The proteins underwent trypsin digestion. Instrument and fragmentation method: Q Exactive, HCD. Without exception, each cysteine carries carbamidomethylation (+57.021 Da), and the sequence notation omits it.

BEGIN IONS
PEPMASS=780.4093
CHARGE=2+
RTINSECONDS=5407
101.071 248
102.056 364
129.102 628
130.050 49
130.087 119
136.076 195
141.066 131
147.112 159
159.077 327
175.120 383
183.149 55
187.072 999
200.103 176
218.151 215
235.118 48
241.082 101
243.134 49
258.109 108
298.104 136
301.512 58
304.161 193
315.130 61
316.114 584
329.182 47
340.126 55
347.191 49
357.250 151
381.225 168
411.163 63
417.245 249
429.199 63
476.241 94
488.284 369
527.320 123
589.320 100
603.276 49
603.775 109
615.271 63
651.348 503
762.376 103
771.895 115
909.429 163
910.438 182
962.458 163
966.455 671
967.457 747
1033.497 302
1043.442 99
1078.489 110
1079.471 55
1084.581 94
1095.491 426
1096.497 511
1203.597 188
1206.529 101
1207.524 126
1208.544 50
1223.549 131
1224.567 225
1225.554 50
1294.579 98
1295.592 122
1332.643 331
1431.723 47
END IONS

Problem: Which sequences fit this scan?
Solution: KVEGIANQMIEEAK
ID confidence: 0.99

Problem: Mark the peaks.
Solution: {"imm. Q": 101.071, "imm. E": 102.056, "y1-H2O": 129.102, "y1-NH3": 130.087, "y1": 147.112, "y2": 218.151, "y3-H2O": 329.182, "y3": 347.191, "y4": 476.241, "b5": 527.320, "y5": 589.320, "precursor-NH3 2+": 771.895, "y8": 962.458, "y9": 1033.497, "b10": 1084.581, "y11": 1203.597, "y12": 1332.643, "y13": 1431.723}

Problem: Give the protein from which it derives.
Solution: Alanine--tRNA ligase (AARS1, A0A8V0ZSD4, Gallus gallus), residues 699 to 712 (shared; other genes: 1).

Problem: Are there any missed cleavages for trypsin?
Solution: No cut occurred after K1, so the count is 1.

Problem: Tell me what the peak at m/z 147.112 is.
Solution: Identity of m/z 147.112: y1 - the last residue (K), charge 1+.

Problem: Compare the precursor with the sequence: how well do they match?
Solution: Using the theoretical m/z of 780.4085, one obtains an error of +1.0 ppm.